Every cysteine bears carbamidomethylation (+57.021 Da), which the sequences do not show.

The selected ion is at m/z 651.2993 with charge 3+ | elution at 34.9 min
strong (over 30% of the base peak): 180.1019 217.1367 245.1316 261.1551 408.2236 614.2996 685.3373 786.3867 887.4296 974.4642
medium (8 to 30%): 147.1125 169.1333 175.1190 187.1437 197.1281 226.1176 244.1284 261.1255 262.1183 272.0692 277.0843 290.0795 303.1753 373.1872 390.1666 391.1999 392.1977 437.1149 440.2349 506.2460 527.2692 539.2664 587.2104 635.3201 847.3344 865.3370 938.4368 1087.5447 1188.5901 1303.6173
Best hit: IM(+15.99)ECVDTISTTASSHQR
ID confidence: high
Mods: oxidation on M2
Elemental formula: C77H130N24O31S2
Mass error: -0.7 ppm
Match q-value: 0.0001
Residues the ladder does not order: I1-M2, C4-V5
Ion assignments: 175.12 y1, 197.13 b2-CH4SO, 261.13 b2, 272.07 EC-H2O internal, 277.08 M(+15.99)E internal, 290.08 EC internal, 303.18 y2, 390.17 b3, 437.11 M(+15.99)EC internal, 440.23 y3, 527.27 y4, 614.30 y5, 685.34 y6, 786.39 y7, 847.33 b7-H2O, 865.34 b7, 887.43 y8, 974.46 y9, 1087.54 y10, 1188.59 y11, 1303.62 y12

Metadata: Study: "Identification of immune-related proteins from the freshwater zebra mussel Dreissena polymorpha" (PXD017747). The sample originates from Dreissena polymorpha. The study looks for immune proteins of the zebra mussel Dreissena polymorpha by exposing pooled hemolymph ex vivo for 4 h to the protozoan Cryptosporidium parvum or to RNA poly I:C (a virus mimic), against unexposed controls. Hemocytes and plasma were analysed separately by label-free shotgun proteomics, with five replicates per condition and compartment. The enzyme used for digestion was trypsin. Source instrument: Q Exactive HF.